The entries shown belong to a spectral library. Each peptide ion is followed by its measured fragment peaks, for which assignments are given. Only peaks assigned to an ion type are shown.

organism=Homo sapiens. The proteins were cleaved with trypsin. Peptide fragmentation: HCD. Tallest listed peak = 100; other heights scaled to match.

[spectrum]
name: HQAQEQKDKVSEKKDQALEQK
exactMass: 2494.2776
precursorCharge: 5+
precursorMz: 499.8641
110.071 = 34.8 imm. H
129.102 = 100.0 y1-H2O
130.086 = 17.1 y1-NH3
147.113 = 31.9 y1
249.098 = 14.6 b2-NH3
257.161 = 13.7 y2-H2O
258.109 = 11.8 internal-QE
258.145 = 24.8 y2-NH3
266.125 = 52.8 b2
275.171 = 20.4 y2
319.151 = 13.3 b3-H2O
337.162 = 18.5 b3
386.204 = 21.5 y3-H2O
398.207 = 11.5 b10³⁺
404.214 = 13.7 y3
427.218 = 8.9 b11³⁺
435.234 = 10.2 y11³⁺
465.220 = 23.0 b4
483.223 = 8.9 b8²⁺
496.460 = 25.7 prec-NH3⁵⁺
496.658 = 13.8 prec-NH3⁵⁺ M+1
496.861 = 11.3 prec-NH3⁵⁺ M+2
517.300 = 26.1 y4
544.309 = 9.7 y9²⁺
547.274 = 16.4 b9²⁺
547.777 = 18.3 b9²⁺ M+1
549.297 = 9.4 y14³⁺
588.335 = 9.3 y5
591.995 = 10.9 y15³⁺
594.265 = 25.3 b5
652.344 = 20.3 y11²⁺
701.882 = 10.7 y12²⁺
722.320 = 8.3 b6
831.418 = 9.1 y7
Reliability: secure

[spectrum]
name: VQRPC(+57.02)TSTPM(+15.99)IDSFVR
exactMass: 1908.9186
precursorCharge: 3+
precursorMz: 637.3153
157.110 = 6.0 y1-H2O
158.093 = 8.8 y1-NH3
175.119 = 45.8 y1
211.108 = 3.9 b2-NH3
228.134 = 22.9 b2
245.096 = 40.4 internal-PM(+15.99)
257.161 = 9.4 y2-NH3
258.091 = 8.0 internal-PC(+57.02)
274.188 = 6.7 y2
358.179 = 7.0 internal-PM(+15.99)I
359.138 = 7.5 internal-PC(+57.02)T
384.236 = 31.9 b3
421.258 = 6.7 y3
458.746 = 9.2 y8-CH4SO²⁺
490.747 = 22.3 y8²⁺
508.289 = 73.2 y4
623.316 = 84.5 y5
641.316 = 14.2 b5
714.372 = 14.9 a6
724.348 = 9.5 b6-H2O
736.399 = 100.0 y6
742.371 = 30.0 b6
801.401 = 9.8 a7
811.387 = 18.5 b7-H2O
819.441 = 40.3 y7-CH4SO
829.401 = 21.7 b7
883.432 = 31.7 y7
902.453 = 57.6 a8
912.430 = 19.3 b8-H2O
916.489 = 63.1 y8-CH4SO
930.445 = 74.3 b8
980.490 = 39.1 y8
Reliability: secure

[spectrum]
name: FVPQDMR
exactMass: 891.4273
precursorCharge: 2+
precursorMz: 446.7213
101.071 = 1.9 imm. Q
104.053 = 2.0 imm. M
120.081 = 63.6 imm. F
175.119 = 5.5 y1
198.124 = 2.3 internal-PQ-CO
219.149 = 73.6 a2
226.118 = 4.8 internal-PQ
247.144 = 14.0 b2
306.159 = 26.3 y2
315.139 = 8.5 y5-NH3²⁺
323.652 = 100.0 y5²⁺
341.145 = 9.5 internal-PQD
421.186 = 8.0 y3
549.245 = 13.5 y4
629.271 = 1.9 y5-NH3
646.298 = 87.5 y5
Reliability: secure

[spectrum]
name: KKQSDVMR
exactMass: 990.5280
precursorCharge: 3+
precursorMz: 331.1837
101.071 = 9.6 imm. Q
104.053 = 9.6 imm. M
112.087 = 6.3 imm. R-NH3
120.095 = 5.8 b2-H2O²⁺
129.102 = 42.3 b2²⁺
158.093 = 9.0 y1-NH3
175.119 = 54.9 y1
203.116 = 11.6 y3²⁺
240.171 = 9.3 b2-NH3
285.647 = 13.2 b5-NH3²⁺
289.133 = 15.9 y2-NH3
294.160 = 3.5 b5²⁺
306.159 = 100.0 y2
325.507 = 17.7 prec-NH3³⁺
368.228 = 4.8 b3-NH3
405.228 = 52.4 y3
423.711 = 4.8 y7-NH3²⁺
432.220 = 8.1 y7²⁺
455.262 = 4.4 b4-NH3
459.218 = 5.3 internal-KQSD
520.255 = 13.2 y4
570.290 = 7.5 b5-NH3
587.313 = 2.2 b5
607.290 = 9.0 y5
735.344 = 6.2 y6
Reliability: secure

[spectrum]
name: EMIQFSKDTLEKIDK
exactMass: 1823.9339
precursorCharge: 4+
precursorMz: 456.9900
120.082 = 30.3 imm. F
129.103 = 100.0 y1-H2O
130.087 = 34.2 y1-NH3
147.113 = 35.8 y1
243.081 = 12.7 b2-H2O
244.130 = 12.6 y2-H2O
262.141 = 45.1 y2
331.163 = 7.7 internal-SKD
356.165 = 11.3 b3-H2O
357.215 = 13.3 y3-H2O
371.231 = 14.4 internal-LEK
375.225 = 35.9 y3
423.752 = 17.2 y7²⁺
441.913 = 11.6 y11³⁺
478.231 = 10.5 internal-FSKD
481.266 = 8.2 y8²⁺
485.312 = 15.5 y4-H2O
503.321 = 27.4 y4
545.311 = 12.1 y9²⁺
588.830 = 18.2 y10²⁺
614.354 = 29.9 y5-H2O
632.364 = 41.4 y5
653.354 = 13.3 y11-H2O²⁺
653.846 = 12.0 y11-NH3²⁺
662.365 = 26.3 y11²⁺
717.883 = 19.9 y12-NH3²⁺
745.449 = 16.2 y6
846.499 = 15.2 y7
943.513 = 8.0 y8-H2O
961.526 = 27.2 y8
Reliability: secure

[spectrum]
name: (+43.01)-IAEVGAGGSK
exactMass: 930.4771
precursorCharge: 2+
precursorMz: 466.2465
72.082 = 19.9 imm. V
84.045 = 6.3 imm. E-H2O
84.081 = 17.5 imm. K-NH3
86.097 = 69.2 imm. L/I
101.071 = 6.3 internal-GA-CO
102.055 = 9.3 imm. E
129.066 = 2.2 internal-GA
129.102 = 100.0 a1
130.086 = 6.8 y1-NH3
147.113 = 10.8 y1
157.097 = 45.9 b1
173.092 = 7.0 internal-AE-CO
201.087 = 11.8 internal-AE
228.134 = 21.7 b2
234.145 = 4.1 y2
291.167 = 5.3 y3
348.188 = 14.2 y4
357.175 = 4.9 b3
388.198 = 13.8 y9²⁺
419.228 = 7.2 y5
476.246 = 26.6 y6
575.313 = 16.8 y7
686.339 = 5.5 y8-H2O
704.361 = 9.4 y8
775.392 = 14.1 y9
Reliability: secure